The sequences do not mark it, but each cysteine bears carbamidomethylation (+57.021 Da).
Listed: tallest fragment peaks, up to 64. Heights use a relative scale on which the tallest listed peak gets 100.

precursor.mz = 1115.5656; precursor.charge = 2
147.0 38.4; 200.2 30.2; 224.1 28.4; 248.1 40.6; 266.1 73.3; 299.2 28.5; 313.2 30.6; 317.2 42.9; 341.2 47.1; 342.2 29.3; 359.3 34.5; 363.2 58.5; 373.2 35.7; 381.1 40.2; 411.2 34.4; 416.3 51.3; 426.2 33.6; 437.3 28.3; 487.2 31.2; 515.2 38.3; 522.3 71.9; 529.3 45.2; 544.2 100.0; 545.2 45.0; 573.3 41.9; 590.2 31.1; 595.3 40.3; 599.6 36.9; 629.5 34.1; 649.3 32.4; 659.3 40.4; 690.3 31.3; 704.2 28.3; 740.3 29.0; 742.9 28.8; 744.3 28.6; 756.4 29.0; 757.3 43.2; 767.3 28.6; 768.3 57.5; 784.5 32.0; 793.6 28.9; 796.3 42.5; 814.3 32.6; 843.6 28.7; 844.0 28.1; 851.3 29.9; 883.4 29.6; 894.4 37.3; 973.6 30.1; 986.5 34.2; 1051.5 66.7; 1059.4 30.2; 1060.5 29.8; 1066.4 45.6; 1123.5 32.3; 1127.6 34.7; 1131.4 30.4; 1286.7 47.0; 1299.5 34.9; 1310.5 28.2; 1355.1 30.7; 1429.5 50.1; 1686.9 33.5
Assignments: 147.0 -> y1, 317.2 -> y3, 416.3 -> y4, 529.3 -> y5, 756.4 -> y7, 1686.9 -> y17, 844.0 -> y17++, 266.1 -> b2, 381.1 -> b3, 544.2 -> b4, 851.3 -> b16++, 299.2 -> y3-H2O, 248.1 -> b2-H2O, 363.2 -> b3-H2O, 767.3 -> b7-H2O, 768.3 -> b7-NH3, 1310.5 -> b13-NH3, 757.3 -> a7, 545.2 -> b4 isotope
Best candidate: HQDYPGSNNGSGLFQVLVGLK
Match confidence: fairly high
Formula: C99H152N28O31; Calculated mass: 2229.1178 Da; Matched intensity: 34%; Organism: Trichodesmium erythraeum; Order not fixed by the main ion series: H1-Q2, P5-F14, Q15-V16, G19-L20

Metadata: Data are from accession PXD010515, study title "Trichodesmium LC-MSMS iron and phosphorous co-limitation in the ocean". Sample organism: Trichodesmium erythraeum IMS101. Protease used: trypsin. These spectra were measured on Orbitrap Fusion. Fragment tolerance: 0.5 m/z.